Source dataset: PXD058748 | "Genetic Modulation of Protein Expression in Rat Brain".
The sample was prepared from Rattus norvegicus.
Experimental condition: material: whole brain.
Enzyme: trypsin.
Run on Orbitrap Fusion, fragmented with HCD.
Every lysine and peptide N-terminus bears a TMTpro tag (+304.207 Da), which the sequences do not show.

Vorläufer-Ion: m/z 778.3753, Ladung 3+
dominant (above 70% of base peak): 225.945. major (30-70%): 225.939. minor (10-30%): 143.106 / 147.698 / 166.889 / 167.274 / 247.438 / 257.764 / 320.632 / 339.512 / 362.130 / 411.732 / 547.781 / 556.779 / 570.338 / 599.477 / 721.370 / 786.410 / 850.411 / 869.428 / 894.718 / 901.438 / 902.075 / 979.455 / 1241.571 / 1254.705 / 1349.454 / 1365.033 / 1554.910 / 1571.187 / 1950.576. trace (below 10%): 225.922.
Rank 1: ASEEEEIGGPEDSEAVQPR (prob. 0.90)
Modified residues: only the fixed ones
Formula: C90[13C]7H154N24[15N]2O40
Calculated monoisotopic mass: 2332.0991 Da
Share of listed intensity explained: 23%
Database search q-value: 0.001
Observed mass: 2332.104 Da
Order taken from the database: A1-E4, G8-E11, S13-E14, A15-R19
What each peak is: 570.338 y5, 721.370 b4, 786.410 y7, 850.411 b5, 901.438 y8, 979.455 b6, 1241.571 y12